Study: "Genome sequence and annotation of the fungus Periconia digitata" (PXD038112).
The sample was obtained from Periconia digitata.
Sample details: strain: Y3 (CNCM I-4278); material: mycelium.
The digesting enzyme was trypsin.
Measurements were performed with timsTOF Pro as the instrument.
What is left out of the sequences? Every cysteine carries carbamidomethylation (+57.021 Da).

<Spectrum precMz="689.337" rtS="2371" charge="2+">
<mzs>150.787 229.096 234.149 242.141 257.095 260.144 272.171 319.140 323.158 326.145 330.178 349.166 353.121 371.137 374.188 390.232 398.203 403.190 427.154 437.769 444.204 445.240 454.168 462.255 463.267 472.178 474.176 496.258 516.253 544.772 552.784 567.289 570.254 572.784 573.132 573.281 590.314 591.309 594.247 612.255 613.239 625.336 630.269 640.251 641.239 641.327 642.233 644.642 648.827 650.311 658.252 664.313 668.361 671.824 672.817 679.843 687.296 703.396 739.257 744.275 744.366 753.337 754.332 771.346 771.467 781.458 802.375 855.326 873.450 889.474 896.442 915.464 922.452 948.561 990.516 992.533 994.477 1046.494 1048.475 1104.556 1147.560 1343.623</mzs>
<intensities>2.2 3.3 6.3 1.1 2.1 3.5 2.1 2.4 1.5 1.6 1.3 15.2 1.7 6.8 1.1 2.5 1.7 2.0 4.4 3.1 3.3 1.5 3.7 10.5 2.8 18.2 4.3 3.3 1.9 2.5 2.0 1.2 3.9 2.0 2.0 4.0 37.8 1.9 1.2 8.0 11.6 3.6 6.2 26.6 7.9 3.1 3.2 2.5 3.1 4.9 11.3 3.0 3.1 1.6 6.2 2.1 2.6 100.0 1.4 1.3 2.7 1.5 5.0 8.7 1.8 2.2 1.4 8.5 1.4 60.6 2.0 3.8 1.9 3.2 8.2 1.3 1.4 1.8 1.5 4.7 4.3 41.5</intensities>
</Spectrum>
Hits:
* CLNTWIQIDSK (0.99)
Elemental formula: C60H96N16O19S | Share of listed intensity explained: 52% | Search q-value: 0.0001 | Protein: CFEM domain-containing protein (PDIGIT_LOCUS13822, A0A9W4XR70) | Position in protein: 743-753
Peak labels: 234.149 -> y2, 349.166 -> y3, 371.137 -> b3-17, 444.204 -> int QIDS, 445.240 -> y7^2, 462.255 -> y4, 472.178 -> b4-17, 552.784 -> y9^2, 573.281 -> y5-17, 590.314 -> y5, 703.396 -> y6, 771.346 -> b6-17, 889.474 -> y7, 990.516 -> y8, 1104.556 -> y9